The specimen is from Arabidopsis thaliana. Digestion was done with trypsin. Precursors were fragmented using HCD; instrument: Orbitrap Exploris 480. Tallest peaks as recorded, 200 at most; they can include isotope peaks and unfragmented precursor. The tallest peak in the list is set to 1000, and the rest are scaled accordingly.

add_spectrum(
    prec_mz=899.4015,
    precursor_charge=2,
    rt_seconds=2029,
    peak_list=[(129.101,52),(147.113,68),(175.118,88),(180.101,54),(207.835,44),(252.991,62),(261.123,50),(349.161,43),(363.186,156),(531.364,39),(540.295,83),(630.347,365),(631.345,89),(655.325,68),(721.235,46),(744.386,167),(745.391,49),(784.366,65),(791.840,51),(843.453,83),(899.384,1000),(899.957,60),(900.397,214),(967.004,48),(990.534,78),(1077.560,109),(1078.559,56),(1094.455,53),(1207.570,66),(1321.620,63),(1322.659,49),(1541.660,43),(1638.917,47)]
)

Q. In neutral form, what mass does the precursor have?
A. Using (m/z − 1.00728) × 2, the mass is 1796.788 Da.

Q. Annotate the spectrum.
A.
129.101 y(1)-18
147.113 y(1)
363.186 y(3)
630.347 y(6)
631.345 y(6) iso1
721.235 b(7)
744.386 y(7)
745.391 y(7) iso1
843.453 y(8)
990.534 y(9)
1077.560 y(10)
1078.559 y(10) iso1
1321.620 y(12)

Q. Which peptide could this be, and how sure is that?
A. ASGNM(ox)DESFVNPGISEK (secure, 99%)

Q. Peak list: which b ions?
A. b7.